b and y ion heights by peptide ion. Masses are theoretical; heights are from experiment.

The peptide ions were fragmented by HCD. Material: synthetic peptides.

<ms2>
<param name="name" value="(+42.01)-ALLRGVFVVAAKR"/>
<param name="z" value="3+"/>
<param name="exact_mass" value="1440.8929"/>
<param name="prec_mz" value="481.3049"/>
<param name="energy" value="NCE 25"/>
<mz>175.119 187.629 223.148 227.139 272.682 303.214 322.216 326.711 340.223 374.251 395.750 400.245 445.288 449.779 473.795 496.324 499.313 534.832 544.357 551.846 553.346 608.388 643.425 652.414 664.930 790.493 799.482 898.551 997.619</mz>
<intensity>8 2 14 2 41 5 16 8 1 29 13 14 100 16 2 2 9 2 90 4 6 14 22 43 12 6 77 54 6</intensity>
<ion>"y1" "y3^2" "y4^2" "b2" "y5^2" "y2" "y6^2" "b6^2" "b3" "y3" "y7^2" "b7^2" "y4" "b8^2" "y9^2" "b4" "b9^2" "b10^2" "y5" "y10^2" "b5" "y11^2" "y6" "b6" "y12^2" "y7" "b7" "b8" "b9"</ion>
</ms2>

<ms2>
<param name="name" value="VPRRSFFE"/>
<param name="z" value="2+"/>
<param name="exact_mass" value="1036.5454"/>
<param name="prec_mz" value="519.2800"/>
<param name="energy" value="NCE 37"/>
<mz>148.060 197.128 255.169 295.129 298.685 353.230 372.219 421.219 445.753 469.746 509.331 685.330 743.431 841.432 938.484</mz>
<intensity>77 9 29 83 43 6 40 9 40 100 9 40 6 6 9</intensity>
<ion>"y1" "b2" "b4^2" "y2" "b5^2" "b3" "b6^2" "y6^2" "b7^2" "y7^2" "b4" "y5" "b6" "y6" "y7"</ion>
</ms2>

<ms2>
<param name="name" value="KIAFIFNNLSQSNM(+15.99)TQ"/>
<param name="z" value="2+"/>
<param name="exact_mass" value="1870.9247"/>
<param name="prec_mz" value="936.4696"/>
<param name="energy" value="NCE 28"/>
<mz>147.076 242.186 248.124 313.223 395.159 460.292 509.202 573.376 596.234 682.372 720.444 724.293 739.394 811.325 812.911 834.487 863.435 924.409 948.530 1038.452 1061.614 1148.646 1152.495 1276.705 1299.563 1363.737 1477.780 1624.815</mz>
<intensity>66 12 100 30 41 35 28 93 41 5 47 18 9 39 52 25 23 11 26 7 71 34 10 40 11 18 8 4</intensity>
<ion>"y1" "b2" "y2" "b3" "y3" "b4" "y4" "b5" "y5" "b12^2" "b6" "y6" "b13^2" "y7" "b14^2" "b7" "b15^2" "y8" "b8" "y9" "b9" "b10" "y10" "b11" "y11" "b12" "b13" "b14"</ion>
</ms2>

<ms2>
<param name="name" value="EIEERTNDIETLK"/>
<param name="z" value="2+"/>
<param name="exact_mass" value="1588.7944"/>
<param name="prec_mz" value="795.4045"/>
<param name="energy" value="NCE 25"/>
<mz>147.113 243.134 260.197 361.245 490.287 545.299 603.371 609.820 615.286 665.810 674.341 730.883 872.411 933.489 987.438 1100.522 1229.564 1330.612 1443.696</mz>
<intensity>48 9 30 52 17 17 91 57 22 30 9 39 9 9 100 22 52 48 39</intensity>
<ion>"y1" "b2" "y2" "y3" "y4" "y9^2" "y5" "y10^2" "b10^2" "b11^2" "y11^2" "y12^2" "b7" "y8" "b8" "b9" "b10" "b11" "b12"</ion>
</ms2>

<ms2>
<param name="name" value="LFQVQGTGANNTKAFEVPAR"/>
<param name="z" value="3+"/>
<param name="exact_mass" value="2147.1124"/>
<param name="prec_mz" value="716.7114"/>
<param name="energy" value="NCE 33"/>
<mz>175.119 261.160 343.209 389.218 442.277 459.264 488.287 566.809 571.320 623.831 659.349 687.860 718.388 738.384 766.894 789.425 830.924 831.436 880.458 903.463 917.520 944.487 1018.568 1132.611 1246.654 1374.712 1532.782</mz>
<intensity>26 39 72 81 44 3 10 2 25 16 16 31 45 24 100 82 46 34 45 6 33 4 21 13 15 4 9</intensity>
<ion>"y1" "b2" "y3" "b3" "y4" "y8^2" "b4" "y10^2" "y5" "y11^2" "y12^2" "y13^2" "y6" "y14^2" "y15^2" "y7" "y16^2" "b8" "y17^2" "b17^2" "y8" "y18^2" "y9" "y10" "y11" "y13" "y15"</ion>
</ms2>